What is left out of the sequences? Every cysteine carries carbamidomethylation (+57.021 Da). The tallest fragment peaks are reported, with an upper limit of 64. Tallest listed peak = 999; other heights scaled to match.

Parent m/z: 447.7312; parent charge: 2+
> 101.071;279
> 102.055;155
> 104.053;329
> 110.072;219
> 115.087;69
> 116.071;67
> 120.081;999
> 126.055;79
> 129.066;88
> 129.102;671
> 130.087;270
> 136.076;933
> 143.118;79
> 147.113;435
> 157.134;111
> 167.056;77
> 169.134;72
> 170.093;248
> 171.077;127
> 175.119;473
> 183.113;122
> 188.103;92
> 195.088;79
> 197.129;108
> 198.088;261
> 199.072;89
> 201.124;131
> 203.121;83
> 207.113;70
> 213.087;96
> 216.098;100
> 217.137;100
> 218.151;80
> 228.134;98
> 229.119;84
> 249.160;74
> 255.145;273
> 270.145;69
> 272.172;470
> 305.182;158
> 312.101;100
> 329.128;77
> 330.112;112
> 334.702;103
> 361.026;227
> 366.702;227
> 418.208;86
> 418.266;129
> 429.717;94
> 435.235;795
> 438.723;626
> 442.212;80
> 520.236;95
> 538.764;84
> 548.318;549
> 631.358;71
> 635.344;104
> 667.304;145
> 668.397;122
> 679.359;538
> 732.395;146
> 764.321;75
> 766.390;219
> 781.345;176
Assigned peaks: 175.119 y1 +R, 272.172 y2 +P, 435.235 y3 +Y, 548.318 y4 +I, 679.359 y5 +M, 766.390 y6 +S, 216.098 b2 +QS, 255.145 y2-NH3, 418.208 y3-NH3, 198.088 b2-H2O, 199.072 b2-NH3, 329.128 b3-H2O, 330.112 b3-NH3, 442.212 b4-H2O, 101.071 a1, 188.103 a2, 438.723 p-H2O++, 104.053 immonium M, 136.076 immonium Y
Possible sequences:
1. QSMIYPR	very strong, 99%
Elemental formula: C39H63N11O11S
Calculated mass: 893.4429 Da
Matched intensity: 48%
Backbone bonds with an ion: 6 of 6
Neutral mass: 893.448 Da
Order taken from the database: none

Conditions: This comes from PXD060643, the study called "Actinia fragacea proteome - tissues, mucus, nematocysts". Derived from Actinia fragacea. Proteins were proteolysed with trypsin. These are HCD spectra acquired on Q Exactive HF.